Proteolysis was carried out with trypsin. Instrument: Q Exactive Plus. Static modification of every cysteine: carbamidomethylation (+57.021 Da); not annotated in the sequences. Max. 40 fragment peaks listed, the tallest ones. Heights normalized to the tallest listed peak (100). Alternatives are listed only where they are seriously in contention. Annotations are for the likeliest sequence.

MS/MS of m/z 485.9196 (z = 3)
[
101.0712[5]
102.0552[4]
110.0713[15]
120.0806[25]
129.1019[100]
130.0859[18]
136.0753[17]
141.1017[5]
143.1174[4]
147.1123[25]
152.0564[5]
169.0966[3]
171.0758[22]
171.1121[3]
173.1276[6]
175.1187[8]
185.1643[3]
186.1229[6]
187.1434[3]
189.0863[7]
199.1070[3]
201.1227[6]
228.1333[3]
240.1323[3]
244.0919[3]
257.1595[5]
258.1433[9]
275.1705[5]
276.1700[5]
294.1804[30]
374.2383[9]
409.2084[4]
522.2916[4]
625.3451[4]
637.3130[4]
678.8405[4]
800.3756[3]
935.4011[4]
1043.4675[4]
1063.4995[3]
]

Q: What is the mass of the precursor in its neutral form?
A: 1454.737 Da, obtained as 3 × (m/z − 1.00728).

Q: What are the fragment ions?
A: {"147.1123": "y(1) +K", "294.1804": "y(2) +F", "409.2084": "y(3) +D", "522.2916": "y(4) +L", "637.3130": "y(5) +D", "800.3756": "y(6) +Y", "1043.4675": "y(8) +DQ", "678.8405": "y(11)^2+ +KGK", "129.1019": "y(1)-H2O", "130.0859": "y(1)-NH3", "276.1700": "y(2)-H2O", "101.0712": "imm. Q", "120.0806": "imm. F", "136.0753": "imm. Y"}

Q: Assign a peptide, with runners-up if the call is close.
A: VKGKDQYDLDFK
Probability: 99%

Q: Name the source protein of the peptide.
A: phosphopyruvate hydratase (PHATRDRAFT_bd1572, B7S3N7), residues 275 to 286 (other genes whose proteins hold it: 1).

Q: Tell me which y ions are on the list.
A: y1, y2, y3, y4, y5, y6, y8 and y11.

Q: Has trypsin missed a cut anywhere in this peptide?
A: Cleavage was missed after K2 and K4, for a total of 2.